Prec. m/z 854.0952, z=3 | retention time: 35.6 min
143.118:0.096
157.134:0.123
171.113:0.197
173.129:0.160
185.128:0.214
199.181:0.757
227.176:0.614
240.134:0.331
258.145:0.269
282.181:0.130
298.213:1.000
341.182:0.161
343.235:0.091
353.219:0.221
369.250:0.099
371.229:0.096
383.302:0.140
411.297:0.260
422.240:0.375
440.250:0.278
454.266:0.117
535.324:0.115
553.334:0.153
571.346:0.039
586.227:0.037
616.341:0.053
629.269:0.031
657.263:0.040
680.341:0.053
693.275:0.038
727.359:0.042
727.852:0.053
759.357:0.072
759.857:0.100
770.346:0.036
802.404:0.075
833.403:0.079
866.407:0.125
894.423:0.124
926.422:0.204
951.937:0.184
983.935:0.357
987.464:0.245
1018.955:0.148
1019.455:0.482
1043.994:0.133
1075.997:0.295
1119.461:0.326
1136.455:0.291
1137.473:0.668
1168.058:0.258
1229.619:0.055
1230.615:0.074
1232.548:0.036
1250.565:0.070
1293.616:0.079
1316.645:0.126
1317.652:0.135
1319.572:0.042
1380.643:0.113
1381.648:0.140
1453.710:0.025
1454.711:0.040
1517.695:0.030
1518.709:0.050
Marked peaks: -
First choice: unknown
Observed mass: 2559.264 Da

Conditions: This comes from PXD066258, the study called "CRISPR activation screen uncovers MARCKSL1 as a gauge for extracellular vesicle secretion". Source organism: Homo sapiens. For digestion, trypsin was used. Fragmentation type: HCD.